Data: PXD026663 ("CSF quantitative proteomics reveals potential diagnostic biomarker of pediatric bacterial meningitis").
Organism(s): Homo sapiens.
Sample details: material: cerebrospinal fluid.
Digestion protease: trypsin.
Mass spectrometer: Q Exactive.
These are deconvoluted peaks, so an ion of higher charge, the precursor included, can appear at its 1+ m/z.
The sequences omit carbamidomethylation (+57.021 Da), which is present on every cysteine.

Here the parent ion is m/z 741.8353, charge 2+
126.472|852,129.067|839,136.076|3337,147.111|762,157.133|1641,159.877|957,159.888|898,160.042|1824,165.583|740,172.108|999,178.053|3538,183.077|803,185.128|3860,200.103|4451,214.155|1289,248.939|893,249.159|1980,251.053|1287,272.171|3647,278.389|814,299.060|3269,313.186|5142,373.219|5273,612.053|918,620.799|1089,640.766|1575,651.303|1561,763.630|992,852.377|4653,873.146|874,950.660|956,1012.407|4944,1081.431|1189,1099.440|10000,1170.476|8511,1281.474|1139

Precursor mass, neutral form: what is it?
1481.656 Da, the result of (m/z minus 1.00728) times 2.

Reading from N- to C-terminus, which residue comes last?
Residue: arginine (R).

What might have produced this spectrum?
- LAQASCSNYDTPR | very strong

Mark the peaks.
272.171 y2 +PR; 373.219 y3 +T; 651.303 y5 +YD; 852.377 y7 +SN; 1012.407 y8 +C; 1099.440 y9 +S; 1170.476 y10 +A; 185.128 b2 +LA; 313.186 b3 +Q; 1081.431 y9-H2O; 640.766 y11-H2O^2; 157.133 a2; 172.108 internal AQ-CO; 200.103 internal AQ; 136.076 imm Y

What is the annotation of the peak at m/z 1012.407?
The peak at m/z 1012.407 belongs to y8, i.e. the last 8 residues (CSNYDTPR), charge 1+.

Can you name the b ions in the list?
b2 and b3.